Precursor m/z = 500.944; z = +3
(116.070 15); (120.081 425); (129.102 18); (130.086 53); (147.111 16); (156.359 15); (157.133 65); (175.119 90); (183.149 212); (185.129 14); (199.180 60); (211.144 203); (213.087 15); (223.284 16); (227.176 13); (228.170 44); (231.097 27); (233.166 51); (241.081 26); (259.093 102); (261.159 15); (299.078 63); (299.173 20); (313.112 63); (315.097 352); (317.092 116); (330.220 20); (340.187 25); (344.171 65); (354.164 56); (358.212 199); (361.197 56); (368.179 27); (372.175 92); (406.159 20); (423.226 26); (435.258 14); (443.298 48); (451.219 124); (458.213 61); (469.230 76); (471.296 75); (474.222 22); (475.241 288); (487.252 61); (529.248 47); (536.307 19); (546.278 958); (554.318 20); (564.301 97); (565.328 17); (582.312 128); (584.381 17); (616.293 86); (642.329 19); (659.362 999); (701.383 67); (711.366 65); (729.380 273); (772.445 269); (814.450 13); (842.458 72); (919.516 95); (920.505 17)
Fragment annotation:
175.119: y1 +R
361.197: y2 +W
475.241: y3 +N
546.278: y4 +A
659.362: y5 +L
772.445: y6 +I
919.516: y7 +F
565.328: y9²⁺ +PL
259.093: b2 +EE
372.175: b3 +L
469.230: b4 +P
582.312: b5 +L
729.380: b6 +F
842.458: b7 +I
344.171: y2-NH3
458.213: y3-NH3
529.248: y4-NH3
642.329: y5-NH3
241.081: b2-H2O
354.164: b3-H2O
451.219: b4-H2O
564.301: b5-H2O
711.366: b6-H2O
231.097: a2
554.318: a5
701.383: a6
157.133: internal LA-CO
183.149: internal LP-CO
185.129: internal LA
199.180: internal IL-CO
211.144: internal LP
227.176: internal IL
233.166: internal LF-CO
261.159: internal LF
299.173: internal LAN
340.187: internal ELP
358.212: internal PLF
471.296: internal LPLF
584.381: internal PLFIL
120.081: Imm-F
Interpretation: EELPLFILANWR (very strong)
Molecular formula: C72H109N17O18
Calculated monoisotopic mass: 1499.8136 Da
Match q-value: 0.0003
Order taken from the database: none

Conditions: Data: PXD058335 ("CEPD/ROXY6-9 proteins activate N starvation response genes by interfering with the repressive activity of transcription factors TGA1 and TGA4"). Material from Arabidopsis thaliana was analysed. Proteolysis was carried out with trypsin. Run on Q Exactive HF. Processing: isotope clusters collapsed and converted to charge 1; other peaks left as measured.